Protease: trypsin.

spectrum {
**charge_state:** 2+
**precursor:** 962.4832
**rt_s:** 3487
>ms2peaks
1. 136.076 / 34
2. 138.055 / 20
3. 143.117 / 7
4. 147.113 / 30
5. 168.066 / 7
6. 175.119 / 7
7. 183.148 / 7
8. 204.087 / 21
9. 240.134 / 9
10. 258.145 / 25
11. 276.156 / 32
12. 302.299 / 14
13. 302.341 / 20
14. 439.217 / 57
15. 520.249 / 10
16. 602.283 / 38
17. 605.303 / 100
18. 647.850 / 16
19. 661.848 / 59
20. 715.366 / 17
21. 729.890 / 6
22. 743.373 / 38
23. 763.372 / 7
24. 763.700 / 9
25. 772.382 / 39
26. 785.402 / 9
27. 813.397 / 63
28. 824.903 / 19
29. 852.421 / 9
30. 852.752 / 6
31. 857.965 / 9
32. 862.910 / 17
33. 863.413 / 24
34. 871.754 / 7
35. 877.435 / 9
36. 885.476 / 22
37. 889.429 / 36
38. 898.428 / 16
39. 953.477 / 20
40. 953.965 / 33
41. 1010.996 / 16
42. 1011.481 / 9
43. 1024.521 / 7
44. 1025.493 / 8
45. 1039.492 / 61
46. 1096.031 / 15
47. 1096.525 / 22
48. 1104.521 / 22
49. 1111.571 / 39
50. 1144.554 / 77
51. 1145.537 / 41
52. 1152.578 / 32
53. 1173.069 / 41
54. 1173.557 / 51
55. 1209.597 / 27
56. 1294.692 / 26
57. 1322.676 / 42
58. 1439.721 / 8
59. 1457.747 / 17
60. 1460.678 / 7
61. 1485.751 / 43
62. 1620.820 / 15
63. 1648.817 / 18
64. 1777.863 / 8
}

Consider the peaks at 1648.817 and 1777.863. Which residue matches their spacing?
gap=129.046; residue=glutamate (E); residue mass=129.043

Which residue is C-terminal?
K, lysine.

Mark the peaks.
{"y1": 147.113, "y2": 276.156, "y3": 439.217, "y4": 602.283, "y5": 715.366, "y6": 772.382, "y7": 885.476, "y9": 1111.571, "y12": 1460.678, "y14++": 877.435, "b7": 813.397, "b9": 1039.492, "b9++": 520.249, "b10": 1152.578, "b11": 1209.597, "b11++": 605.303, "b12": 1322.676, "b12++": 661.848, "b13": 1485.751, "b13++": 743.373, "b14": 1648.817, "b14++": 824.903, "b15": 1777.863, "b15++": 889.429, "y2-H2O": 258.145, "a2": 143.117, "a7": 785.402, "a12": 1294.692, "a13": 1457.747, "a14": 1620.820, "parent-H2O++": 953.477, "parent-NH3++": 953.965, "immonium Y": 136.076}

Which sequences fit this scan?
VAHREGYPEIGLYYEK (very high)

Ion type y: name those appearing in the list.
y1, y2, y3, y4, y5, y6, y7, y9, y12 and y14.